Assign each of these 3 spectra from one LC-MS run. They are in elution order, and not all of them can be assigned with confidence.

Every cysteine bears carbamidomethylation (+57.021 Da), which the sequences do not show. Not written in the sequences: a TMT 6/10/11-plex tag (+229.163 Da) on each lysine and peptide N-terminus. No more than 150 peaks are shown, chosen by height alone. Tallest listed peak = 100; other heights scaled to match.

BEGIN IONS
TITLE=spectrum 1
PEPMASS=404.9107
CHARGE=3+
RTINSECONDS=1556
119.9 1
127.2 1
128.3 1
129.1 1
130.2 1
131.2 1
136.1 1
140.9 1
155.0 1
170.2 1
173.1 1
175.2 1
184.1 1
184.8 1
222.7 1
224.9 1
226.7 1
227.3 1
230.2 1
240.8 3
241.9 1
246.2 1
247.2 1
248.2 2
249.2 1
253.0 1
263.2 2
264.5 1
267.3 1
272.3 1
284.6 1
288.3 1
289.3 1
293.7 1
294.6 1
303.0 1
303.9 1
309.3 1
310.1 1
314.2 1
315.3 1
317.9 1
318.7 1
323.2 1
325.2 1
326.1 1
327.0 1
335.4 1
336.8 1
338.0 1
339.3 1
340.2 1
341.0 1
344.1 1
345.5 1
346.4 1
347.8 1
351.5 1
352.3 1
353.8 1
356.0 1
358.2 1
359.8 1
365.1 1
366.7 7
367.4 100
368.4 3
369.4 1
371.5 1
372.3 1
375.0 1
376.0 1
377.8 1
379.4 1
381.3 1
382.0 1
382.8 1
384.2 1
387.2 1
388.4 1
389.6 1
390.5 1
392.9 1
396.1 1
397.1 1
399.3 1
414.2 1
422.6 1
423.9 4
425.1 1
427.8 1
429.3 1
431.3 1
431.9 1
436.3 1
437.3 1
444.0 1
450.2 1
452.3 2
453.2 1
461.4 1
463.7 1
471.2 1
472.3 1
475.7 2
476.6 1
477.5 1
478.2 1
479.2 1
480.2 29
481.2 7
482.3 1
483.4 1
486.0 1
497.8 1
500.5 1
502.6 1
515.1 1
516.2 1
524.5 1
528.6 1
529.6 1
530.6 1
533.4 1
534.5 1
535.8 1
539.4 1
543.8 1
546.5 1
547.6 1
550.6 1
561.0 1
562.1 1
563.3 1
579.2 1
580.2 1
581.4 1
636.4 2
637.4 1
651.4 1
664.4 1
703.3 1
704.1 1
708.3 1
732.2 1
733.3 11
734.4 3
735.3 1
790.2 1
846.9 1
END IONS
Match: HIARFSPR (confidence 0.75) or something unlisted (confidence 0.25)
Matched peaks:
| m/z | ion |
|---|---|
| 367.4 | y6²⁺ |
| 480.2 | b2 |
| 733.3 | y6 |
| 481.2 | b2 M+1 |
| 423.9 | y7²⁺ |
| 240.8 | b2²⁺ |
| 734.4 | y6 M+1 |

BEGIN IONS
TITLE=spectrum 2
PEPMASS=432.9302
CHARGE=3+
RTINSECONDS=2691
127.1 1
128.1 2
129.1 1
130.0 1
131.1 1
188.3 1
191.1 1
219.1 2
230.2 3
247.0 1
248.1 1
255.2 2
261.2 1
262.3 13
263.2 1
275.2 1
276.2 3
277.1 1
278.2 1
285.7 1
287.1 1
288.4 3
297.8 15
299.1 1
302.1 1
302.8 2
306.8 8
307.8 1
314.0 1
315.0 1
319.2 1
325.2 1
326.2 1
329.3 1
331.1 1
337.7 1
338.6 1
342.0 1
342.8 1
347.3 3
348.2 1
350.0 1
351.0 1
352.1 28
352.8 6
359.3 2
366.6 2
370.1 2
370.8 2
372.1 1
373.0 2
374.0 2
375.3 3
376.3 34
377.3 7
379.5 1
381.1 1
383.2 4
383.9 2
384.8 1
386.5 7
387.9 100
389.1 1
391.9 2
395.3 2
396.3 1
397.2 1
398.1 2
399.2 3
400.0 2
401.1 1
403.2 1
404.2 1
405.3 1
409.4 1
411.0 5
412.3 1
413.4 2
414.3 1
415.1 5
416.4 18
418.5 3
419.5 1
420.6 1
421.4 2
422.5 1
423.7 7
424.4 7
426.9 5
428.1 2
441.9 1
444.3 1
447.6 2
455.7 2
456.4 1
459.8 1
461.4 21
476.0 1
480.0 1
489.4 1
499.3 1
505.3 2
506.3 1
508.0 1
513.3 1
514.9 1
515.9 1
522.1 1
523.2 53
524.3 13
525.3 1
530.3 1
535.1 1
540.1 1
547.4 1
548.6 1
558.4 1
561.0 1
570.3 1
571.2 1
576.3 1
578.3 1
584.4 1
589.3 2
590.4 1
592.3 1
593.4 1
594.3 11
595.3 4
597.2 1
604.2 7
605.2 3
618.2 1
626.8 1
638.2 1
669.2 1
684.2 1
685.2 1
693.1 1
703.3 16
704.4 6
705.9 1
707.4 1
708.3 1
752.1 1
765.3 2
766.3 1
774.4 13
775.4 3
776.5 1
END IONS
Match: TLCVAFK (confidence 0.95)
Mods: only the fixed ones
Species: Homo sapiens
Matched peaks:
| m/z | ion |
|---|---|
| 387.9 | b5²⁺ |
| 523.2 | y2 |
| 376.3 | y1 |
| 352.1 | b4²⁺ |
| 461.4 | b6²⁺ |
| 416.4 | a2 |
| 703.3 | b4 |
| 297.8 | y3²⁺ |
| 524.3 | y2 M+1 |
| 262.3 | y2²⁺ |
| 774.4 | b5 |
| 594.3 | y3 |
| 377.3 | y1 M+1 |
| 604.2 | b3 |
| 704.4 | b4 M+1 |
| 595.3 | y3 M+1 |
| 775.4 | b5 M+1 |
| 605.2 | b3 M+1 |
| 347.3 | y4²⁺ |

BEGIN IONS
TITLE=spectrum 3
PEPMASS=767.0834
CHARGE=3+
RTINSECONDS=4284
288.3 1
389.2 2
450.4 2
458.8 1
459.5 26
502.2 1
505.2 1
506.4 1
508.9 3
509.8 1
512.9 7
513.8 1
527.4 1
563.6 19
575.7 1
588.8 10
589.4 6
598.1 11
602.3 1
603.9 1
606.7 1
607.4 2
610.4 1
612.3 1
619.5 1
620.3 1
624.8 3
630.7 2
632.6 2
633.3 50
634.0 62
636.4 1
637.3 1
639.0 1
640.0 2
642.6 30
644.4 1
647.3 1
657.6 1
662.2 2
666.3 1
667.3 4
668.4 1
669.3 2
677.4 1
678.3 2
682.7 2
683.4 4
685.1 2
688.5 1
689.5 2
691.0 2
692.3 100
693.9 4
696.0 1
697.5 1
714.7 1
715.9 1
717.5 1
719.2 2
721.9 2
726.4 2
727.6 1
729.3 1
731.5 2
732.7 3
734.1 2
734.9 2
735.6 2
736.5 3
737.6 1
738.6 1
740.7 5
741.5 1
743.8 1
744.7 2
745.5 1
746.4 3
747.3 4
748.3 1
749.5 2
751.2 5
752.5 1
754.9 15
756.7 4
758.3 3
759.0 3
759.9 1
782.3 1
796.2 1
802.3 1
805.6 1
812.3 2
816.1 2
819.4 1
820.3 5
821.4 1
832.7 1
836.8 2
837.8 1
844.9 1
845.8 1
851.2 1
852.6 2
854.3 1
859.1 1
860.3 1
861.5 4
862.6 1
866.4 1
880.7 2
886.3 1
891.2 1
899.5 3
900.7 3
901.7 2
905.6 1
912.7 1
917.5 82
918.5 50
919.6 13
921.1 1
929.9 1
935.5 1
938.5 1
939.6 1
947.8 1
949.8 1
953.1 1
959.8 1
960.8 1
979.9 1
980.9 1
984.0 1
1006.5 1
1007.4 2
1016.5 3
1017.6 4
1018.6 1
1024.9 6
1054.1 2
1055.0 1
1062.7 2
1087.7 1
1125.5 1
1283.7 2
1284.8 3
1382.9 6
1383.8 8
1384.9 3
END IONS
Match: LYIQNYTSAVPGTCLTIR (confidence 0.99)
Mods: only the fixed ones
Species: Homo sapiens
Matched peaks:
| m/z | ion |
|---|---|
| 692.3 | b10²⁺ |
| 917.5 | y8 |
| 918.5 | y8 M+1 |
| 633.3 | b9-H2O²⁺ |
| 642.6 | b9²⁺ |
| 459.5 | y8²⁺ |
| 563.6 | b7²⁺ |
| 598.1 | b8-H2O²⁺ |
| 1382.9 | b10 |
| 820.3 | y7 |
| 747.3 | b4 |
| 861.5 | b5 |
| 1016.5 | y9 |
| 746.4 | y6-NH3 |
| 508.9 | y9²⁺ |
| 1054.1 | b17-H2O²⁺ |
| 1283.7 | b9 |
| 662.2 | y5 |
| 821.4 | y7 M+1 |
| 748.3 | b4 M+1 |
| 862.6 | b5 M+1 |

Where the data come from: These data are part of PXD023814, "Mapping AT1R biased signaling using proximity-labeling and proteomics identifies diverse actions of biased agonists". This one is from Homo sapiens. Doxycycline-induced AT1R-APEX cells, biotin-phenol/H2O2 labeling, TCA precipitation, streptavidin enrichment, LysC/trypsin on-bead digestion, SL-TMT labeling and pooling, Sep-Pak C18; Orbitrap Fusion / Fusion Lumos LC-MS/MS. Recorded for this sample: material: cells (streptavidin-enriched proximity-labeled proteins); genotype: doxycycline-inducible AT1R-APEX overexpression; extract: biotin-streptavidin enrichment; method: TMT multiplexed labeling, Orbitrap. Protease used: trypsin. Tandem mass spectra were obtained by CID. Low-resolution MS/MS; allow 0.5 m/z on fragment masses.